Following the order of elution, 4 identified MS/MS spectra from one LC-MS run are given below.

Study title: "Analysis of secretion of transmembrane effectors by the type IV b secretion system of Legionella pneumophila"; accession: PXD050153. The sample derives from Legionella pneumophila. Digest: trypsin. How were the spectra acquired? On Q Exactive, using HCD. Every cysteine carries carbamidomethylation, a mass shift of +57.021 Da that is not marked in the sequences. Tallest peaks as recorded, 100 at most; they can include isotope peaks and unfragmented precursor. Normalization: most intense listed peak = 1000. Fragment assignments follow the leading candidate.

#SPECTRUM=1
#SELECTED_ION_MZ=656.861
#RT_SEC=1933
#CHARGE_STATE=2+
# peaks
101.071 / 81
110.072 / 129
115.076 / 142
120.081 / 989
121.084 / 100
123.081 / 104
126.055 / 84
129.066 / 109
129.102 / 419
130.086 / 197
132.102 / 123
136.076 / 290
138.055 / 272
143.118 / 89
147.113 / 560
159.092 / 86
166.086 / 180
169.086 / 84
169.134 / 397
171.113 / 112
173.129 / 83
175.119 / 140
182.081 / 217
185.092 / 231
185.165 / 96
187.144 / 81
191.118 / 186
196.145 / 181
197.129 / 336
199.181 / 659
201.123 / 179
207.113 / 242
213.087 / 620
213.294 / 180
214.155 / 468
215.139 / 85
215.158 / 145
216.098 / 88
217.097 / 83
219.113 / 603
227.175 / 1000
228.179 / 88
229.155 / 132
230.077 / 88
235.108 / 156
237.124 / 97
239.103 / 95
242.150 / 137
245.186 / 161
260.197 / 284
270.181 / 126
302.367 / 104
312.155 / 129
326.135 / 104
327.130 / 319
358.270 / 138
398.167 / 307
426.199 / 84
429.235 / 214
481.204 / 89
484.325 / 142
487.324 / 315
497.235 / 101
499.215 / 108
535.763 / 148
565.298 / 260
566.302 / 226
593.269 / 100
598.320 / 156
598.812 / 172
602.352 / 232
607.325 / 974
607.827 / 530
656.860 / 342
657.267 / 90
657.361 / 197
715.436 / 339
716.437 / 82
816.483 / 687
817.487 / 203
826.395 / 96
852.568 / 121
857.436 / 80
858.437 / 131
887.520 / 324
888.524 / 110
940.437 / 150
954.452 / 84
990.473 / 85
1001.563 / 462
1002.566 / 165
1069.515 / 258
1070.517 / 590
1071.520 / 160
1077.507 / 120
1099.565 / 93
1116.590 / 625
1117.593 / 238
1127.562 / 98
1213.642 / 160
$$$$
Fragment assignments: {"147.113": "y_1 +K", "260.197": "y_2 +I", "487.324": "y_4 +NL", "602.352": "y_5 +D", "715.436": "y_6 +I", "816.483": "y_7 +T", "887.520": "y_8 +A", "1001.563": "y_9 +N", "1116.590": "y_10 +D", "1213.642": "y_11 +P", "607.325": "y_11++", "197.129": "b_2 +VP", "312.155": "b_3 +D", "426.199": "b_4 +N", "497.235": "b_5 +A", "826.395": "b_8 +TID", "940.437": "b_9 +N", "129.102": "y_1-H2O", "130.086": "y_1-NH3", "1099.565": "y_10-NH3", "598.320": "y_11-H2O++", "598.812": "y_11-NH3++", "169.134": "a_2", "656.860": "p++", "327.130": "int(PDN)", "398.167": "int(PDNA)", "499.215": "int(PDNAT)", "607.827": "y_11++ iso1", "657.361": "p++ iso1", "716.437": "y_6 iso1", "817.487": "y_7 iso1", "888.524": "y_8 iso1", "1002.566": "y_9 iso1", "1117.593": "y_10 iso1"}
Top hit: VPDNATIDNLIK [0.99]
Elemental formula: C57H97N15O20 | Share of listed intensity explained: 43% | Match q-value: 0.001

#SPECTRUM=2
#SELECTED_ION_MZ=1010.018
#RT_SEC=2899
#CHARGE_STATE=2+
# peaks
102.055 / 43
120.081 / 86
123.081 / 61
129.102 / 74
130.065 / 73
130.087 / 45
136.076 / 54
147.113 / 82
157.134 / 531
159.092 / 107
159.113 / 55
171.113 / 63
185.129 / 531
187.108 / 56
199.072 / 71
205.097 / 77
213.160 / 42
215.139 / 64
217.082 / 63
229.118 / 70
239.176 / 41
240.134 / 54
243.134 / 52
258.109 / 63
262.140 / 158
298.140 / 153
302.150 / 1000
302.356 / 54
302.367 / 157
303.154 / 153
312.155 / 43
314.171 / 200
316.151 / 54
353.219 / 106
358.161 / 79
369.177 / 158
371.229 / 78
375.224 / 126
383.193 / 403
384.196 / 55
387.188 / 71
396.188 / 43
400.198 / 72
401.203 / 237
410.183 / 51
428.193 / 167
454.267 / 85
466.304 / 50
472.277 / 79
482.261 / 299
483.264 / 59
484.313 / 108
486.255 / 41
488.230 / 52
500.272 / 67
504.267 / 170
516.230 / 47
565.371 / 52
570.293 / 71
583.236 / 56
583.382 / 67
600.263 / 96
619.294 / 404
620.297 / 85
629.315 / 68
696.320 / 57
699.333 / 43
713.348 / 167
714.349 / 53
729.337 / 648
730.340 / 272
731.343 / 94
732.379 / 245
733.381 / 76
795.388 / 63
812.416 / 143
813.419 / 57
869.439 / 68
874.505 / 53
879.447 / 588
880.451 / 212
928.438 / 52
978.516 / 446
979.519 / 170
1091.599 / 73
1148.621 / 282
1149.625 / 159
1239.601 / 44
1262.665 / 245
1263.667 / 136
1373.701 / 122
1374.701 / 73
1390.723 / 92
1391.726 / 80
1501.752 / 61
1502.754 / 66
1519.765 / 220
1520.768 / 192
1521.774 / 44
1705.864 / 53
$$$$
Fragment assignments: {"147.113": "y_1 +K", "262.140": "y_2 +D", "375.224": "y_3 +L", "504.267": "y_4 +E", "619.294": "y_5 +D", "732.379": "y_6 +I", "879.447": "y_7 +F", "978.516": "y_8 +V", "1091.599": "y_9 +I", "1148.621": "y_10 +G", "1262.665": "y_11 +N", "1390.723": "y_12 +Q", "1519.765": "y_13 +E", "1705.864": "y_15 +SV", "185.129": "b_2 +AI", "314.171": "b_3 +E", "401.203": "b_4 +S", "500.272": "b_5 +V", "629.315": "b_6 +E", "928.438": "b_9 +QNG", "129.102": "y_1-H2O", "130.087": "y_1-NH3", "486.255": "y_4-H2O", "1373.701": "y_12-NH3", "1501.752": "y_13-H2O", "383.193": "b_4-H2O", "482.261": "b_5-H2O", "157.134": "a_2", "472.277": "a_5", "159.113": "int(SV-CO)", "171.113": "int(GI)", "187.108": "int(SV)", "199.072": "int(ES-H2O)", "213.160": "int(IV)", "215.139": "int(IE-CO)", "217.082": "int(ES)", "229.118": "int(VE)", "243.134": "int(IE)", "258.109": "int(EQ)", "298.140": "int(ESV-H2O)", "316.151": "int(ESV)", "358.161": "int(IDE)", "102.055": "imm. E", "120.081": "imm. F", "384.196": "b_4-H2O iso1", "483.264": "b_5-H2O iso1", "620.297": "y_5 iso1", "733.381": "y_6 iso1", "880.451": "y_7 iso1", "979.519": "y_8 iso1", "1149.625": "y_10 iso1", "1263.667": "y_11 iso1", "1374.701": "y_12-NH3 iso1", "1391.726": "y_12 iso1", "1502.754": "y_13-H2O iso1", "1520.768": "y_13 iso1", "1521.774": "y_13 iso2"}
Top hit: AIESVEQNGIVFIDELDK [0.99]
Elemental formula: C89H143N21O32 | Share of listed intensity explained: 62% | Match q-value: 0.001

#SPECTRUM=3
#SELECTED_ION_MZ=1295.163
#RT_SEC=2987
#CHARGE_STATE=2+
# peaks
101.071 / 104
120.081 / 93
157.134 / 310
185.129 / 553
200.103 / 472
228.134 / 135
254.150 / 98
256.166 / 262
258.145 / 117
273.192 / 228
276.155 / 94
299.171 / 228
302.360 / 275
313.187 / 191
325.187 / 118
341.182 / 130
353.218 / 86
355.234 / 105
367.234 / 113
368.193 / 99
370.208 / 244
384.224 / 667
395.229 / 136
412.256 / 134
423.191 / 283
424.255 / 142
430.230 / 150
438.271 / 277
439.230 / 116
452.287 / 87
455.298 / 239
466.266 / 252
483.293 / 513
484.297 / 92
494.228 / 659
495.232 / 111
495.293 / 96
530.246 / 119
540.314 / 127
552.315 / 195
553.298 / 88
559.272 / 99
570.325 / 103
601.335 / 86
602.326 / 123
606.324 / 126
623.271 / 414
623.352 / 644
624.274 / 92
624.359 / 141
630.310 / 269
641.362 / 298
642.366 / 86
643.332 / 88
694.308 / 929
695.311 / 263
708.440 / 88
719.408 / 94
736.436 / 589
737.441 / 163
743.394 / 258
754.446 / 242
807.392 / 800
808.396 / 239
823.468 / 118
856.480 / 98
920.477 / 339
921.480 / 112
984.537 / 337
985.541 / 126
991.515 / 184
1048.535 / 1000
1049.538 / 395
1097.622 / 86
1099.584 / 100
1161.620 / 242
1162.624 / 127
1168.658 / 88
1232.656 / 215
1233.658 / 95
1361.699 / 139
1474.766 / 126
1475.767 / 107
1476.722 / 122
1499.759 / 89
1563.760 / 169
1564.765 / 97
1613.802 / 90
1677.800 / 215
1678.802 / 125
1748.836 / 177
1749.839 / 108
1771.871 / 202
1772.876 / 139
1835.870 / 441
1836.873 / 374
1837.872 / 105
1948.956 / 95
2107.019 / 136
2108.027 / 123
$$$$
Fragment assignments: {"276.155": "y_2 +EK", "423.191": "y_3 +M(ox)", "494.228": "y_4 +A", "623.271": "y_5 +E", "694.308": "y_6 +A", "807.392": "y_7 +I", "920.477": "y_8 +I", "991.515": "y_9 +A", "1048.535": "y_10 +G", "1161.620": "y_11 +I", "1232.656": "y_12 +A", "1361.699": "y_13 +E", "1476.722": "y_14 +D", "1563.760": "y_15 +S", "1677.800": "y_16 +N", "1748.836": "y_17 +A", "1835.870": "y_18 +S", "1948.956": "y_19 +I", "2107.019": "y_21 +GT", "185.129": "b_2 +AI", "256.166": "b_3 +A", "384.224": "b_4 +Q", "483.293": "b_5 +V", "540.314": "b_6 +G", "641.362": "b_7 +T", "754.446": "b_8 +I", "258.145": "y_2-H2O", "430.230": "y_4-CH4SO", "559.272": "y_5-CH4SO", "630.310": "y_6-CH4SO", "743.394": "y_7-CH4SO", "856.480": "y_8-CH4SO", "984.537": "y_10-CH4SO", "1097.622": "y_11-CH4SO", "1168.658": "y_12-CH4SO", "1499.759": "y_15-CH4SO", "1613.802": "y_16-CH4SO", "1771.871": "y_18-CH4SO", "466.266": "b_5-NH3", "623.352": "b_7-H2O", "736.436": "b_8-H2O", "823.468": "b_9-H2O", "157.134": "a_2", "455.298": "a_5", "200.103": "int(AQ)", "228.134": "int(QV)", "299.171": "int(AQV)", "313.187": "int(IAQ)", "355.234": "int(IGAI)", "412.256": "int(IAQV)", "101.071": "imm. Q", "484.297": "b_5 iso1", "495.232": "y_4 iso1", "624.274": "y_5 iso1", "624.359": "b_7-H2O iso1", "642.366": "b_7 iso1", "695.311": "y_6 iso1", "737.441": "b_8-H2O iso1", "808.396": "y_7 iso1", "921.480": "y_8 iso1", "985.541": "y_10-CH4SO iso1", "1049.538": "y_10 iso1", "1162.624": "y_11 iso1", "1233.658": "y_12 iso1", "1564.765": "y_15 iso1", "1678.802": "y_16 iso1", "1749.839": "y_17 iso1", "1772.876": "y_18-CH4SO iso1", "1836.873": "y_18 iso1", "1837.872": "y_18 iso2", "2108.027": "y_21 iso1"}
Top hit: AIAQVGTISANSDEAIGAIIAEAM(ox)EK [0.99]
Elemental formula: C109H185N29O41S | Share of listed intensity explained: 82% | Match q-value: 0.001

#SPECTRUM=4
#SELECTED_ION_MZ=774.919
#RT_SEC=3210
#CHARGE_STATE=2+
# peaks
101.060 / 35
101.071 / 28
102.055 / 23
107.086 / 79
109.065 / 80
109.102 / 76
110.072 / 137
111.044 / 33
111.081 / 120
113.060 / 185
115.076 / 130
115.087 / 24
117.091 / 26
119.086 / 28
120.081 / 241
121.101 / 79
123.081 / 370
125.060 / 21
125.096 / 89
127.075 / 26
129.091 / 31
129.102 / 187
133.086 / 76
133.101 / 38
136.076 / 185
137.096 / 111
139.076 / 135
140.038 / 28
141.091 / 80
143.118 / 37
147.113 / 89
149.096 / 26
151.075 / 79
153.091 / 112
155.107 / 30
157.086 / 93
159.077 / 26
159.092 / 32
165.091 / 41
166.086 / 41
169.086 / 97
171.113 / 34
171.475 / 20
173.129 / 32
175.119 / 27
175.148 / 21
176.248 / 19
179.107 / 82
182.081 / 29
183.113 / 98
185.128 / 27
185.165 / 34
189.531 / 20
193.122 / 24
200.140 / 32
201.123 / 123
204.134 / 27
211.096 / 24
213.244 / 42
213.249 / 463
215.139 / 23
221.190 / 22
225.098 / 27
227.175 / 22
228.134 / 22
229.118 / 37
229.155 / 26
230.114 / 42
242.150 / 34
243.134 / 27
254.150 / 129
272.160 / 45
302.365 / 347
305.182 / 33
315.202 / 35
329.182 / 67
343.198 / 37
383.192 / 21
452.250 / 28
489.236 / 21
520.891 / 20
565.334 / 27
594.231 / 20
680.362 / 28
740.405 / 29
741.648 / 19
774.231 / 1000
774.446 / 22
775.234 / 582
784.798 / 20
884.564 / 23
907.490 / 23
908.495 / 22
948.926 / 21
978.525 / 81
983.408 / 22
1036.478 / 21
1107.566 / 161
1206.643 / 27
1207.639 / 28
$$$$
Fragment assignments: {"147.113": "y_1 +K", "204.134": "y_2 +G", "305.182": "y_3 +T", "452.250": "y_4 +F", "565.334": "y_5 +L", "680.362": "y_6 +D", "907.490": "y_8 +NI", "978.525": "y_9 +A", "1107.566": "y_10 +E", "1206.643": "y_11 +V", "201.123": "b_2 +IS", "272.160": "b_3 +A", "343.198": "b_4 +A", "129.102": "y_1-H2O", "183.113": "b_2-H2O", "254.150": "b_3-H2O", "173.129": "a_2", "315.202": "a_4", "102.055": "imm. E", "120.081": "imm. F", "908.495": "y_8 iso1", "1207.639": "y_11 iso1"}
Top hit: ISAAVEANIDLFTGK [0.99]
Elemental formula: C69H113N17O23 | Share of listed intensity explained: 19% | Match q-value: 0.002